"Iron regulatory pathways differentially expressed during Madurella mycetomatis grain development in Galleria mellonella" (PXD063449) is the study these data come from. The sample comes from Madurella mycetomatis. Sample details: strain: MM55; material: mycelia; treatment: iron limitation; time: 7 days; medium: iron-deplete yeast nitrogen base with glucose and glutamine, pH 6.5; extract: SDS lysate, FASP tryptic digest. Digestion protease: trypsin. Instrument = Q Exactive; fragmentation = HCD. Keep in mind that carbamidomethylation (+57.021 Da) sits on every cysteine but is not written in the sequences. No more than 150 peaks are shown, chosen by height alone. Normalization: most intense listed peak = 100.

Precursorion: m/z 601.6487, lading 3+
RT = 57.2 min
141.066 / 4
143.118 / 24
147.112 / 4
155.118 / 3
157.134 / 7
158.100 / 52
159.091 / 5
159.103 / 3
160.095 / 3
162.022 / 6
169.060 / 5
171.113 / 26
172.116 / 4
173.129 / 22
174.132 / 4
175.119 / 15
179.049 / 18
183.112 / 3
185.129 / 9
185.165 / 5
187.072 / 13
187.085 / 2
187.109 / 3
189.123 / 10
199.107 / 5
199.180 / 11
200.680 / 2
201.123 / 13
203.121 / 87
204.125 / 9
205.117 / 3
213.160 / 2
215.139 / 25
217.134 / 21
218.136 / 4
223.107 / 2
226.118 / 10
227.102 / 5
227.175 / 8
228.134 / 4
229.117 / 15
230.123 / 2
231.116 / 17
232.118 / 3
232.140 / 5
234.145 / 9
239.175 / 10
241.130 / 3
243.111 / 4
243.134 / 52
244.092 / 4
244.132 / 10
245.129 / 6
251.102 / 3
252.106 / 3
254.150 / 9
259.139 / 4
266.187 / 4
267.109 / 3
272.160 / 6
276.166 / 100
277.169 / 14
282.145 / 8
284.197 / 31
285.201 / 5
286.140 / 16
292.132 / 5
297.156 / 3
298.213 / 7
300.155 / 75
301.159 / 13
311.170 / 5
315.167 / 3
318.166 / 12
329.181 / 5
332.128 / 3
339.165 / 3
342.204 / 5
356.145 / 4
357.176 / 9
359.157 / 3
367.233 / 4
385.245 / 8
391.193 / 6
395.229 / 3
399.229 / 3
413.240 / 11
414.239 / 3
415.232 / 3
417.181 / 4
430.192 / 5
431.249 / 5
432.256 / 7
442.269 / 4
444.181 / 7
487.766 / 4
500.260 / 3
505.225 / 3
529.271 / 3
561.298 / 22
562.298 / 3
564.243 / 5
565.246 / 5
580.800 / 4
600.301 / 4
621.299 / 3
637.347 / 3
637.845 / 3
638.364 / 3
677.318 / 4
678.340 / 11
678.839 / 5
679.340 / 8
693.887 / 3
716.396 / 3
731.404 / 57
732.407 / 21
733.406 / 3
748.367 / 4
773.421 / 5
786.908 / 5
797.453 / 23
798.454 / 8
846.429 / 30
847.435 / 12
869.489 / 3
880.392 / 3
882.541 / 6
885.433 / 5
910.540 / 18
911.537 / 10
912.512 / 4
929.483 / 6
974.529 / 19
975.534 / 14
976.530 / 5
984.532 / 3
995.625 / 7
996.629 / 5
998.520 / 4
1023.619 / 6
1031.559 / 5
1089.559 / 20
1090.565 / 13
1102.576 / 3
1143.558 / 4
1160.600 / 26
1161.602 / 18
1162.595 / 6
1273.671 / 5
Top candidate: MVADLLADKDGLGLDTR (near certain, 99%)
Modified residues: none | Elemental formula: C76H131N21O27S | Share of listed intensity explained: 49% | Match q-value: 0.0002 | Taxon: Madurella mycetomatis | Peptide ends: one end was not made by the enzyme | Residues the ladder does not order: M1-V2, A3-D4, G11-L12, G13-L14
Peaks accounted for: 175.119 (y1), 203.121 (a2), 204.125 (a2+i), 228.134 (internal GLG), 231.116 (b2), 232.118 (b2+i), 244.132 (y4-17(2+)), 259.139 (y2-17), 276.166 (y2), 277.169 (y2+i), 284.197 (internal LGL), 285.201 (internal LGL+i), 286.140 (internal VAD), 298.213 (internal LLA), 300.155 (internal ADL), 301.159 (internal ADL+i), 315.167 (internal ADK), 329.181 (y6-17(2+)), 342.204 (internal DLL), 359.157 (internal DKD), 391.193 (y3), 413.240 (internal ADLL), 414.239 (internal ADLL+i), 417.181 (b4), 430.192 (internal ADKD), 487.766 (y9(2+)), 561.298 (y5), 562.298 (y5+i), 580.800 (y11(2+)), 637.347 (y12(2+)), 637.845 (y12(2+)+i), 693.887 (y13(2+)), 731.404 (y7), 732.407 (y7+i), 733.406 (y7+2i), 786.908 (y15(2+)), 846.429 (y8), 847.435 (y8+i), 974.529 (y9), 975.534 (y9+i), 976.530 (y9+2i), 1089.559 (y10), 1090.565 (y10+i), 1143.558 (y11-17), 1160.600 (y11), 1161.602 (y11+i), 1273.671 (y12)